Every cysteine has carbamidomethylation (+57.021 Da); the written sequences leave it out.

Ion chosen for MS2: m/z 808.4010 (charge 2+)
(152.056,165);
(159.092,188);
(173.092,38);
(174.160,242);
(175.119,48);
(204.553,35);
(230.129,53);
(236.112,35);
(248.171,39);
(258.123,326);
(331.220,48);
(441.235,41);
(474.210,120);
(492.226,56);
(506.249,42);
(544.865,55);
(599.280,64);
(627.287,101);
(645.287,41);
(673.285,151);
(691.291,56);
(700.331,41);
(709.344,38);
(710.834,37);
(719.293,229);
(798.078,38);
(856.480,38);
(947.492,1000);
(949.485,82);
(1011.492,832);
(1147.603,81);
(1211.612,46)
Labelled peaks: 947.492 (y8-CH4SO), 1011.492 (y8), 258.123 (b2), 159.092 (imm(W)), 474.210 (b4-H2O), 1147.603 (y10-CH4SO), 492.226 (b4), 230.129 (a2), 175.119 (y1), 1211.612 (y10), 506.249 (y8++)
First choice: WAFSIPQM(ox)STLYR (90%)
Chemical formula: C75H110N18O20S | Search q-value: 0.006 | Species: Caenorhabditis elegans | Precursor neutral mass: 1614.787 Da

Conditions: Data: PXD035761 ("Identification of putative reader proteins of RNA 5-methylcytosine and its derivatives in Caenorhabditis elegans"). Organism of origin: Caenorhabditis elegans. The sample: material: whole worm lysate, RNA bait pulldown; time: gravid adult; medium: NGM plates with E. coli HB101. The peptides result from digestion with trypsin. Note that the instrument was Q Exactive. The peak lists were processed by MaxQuant, which moves fragments of known charge to their 1+ m/z.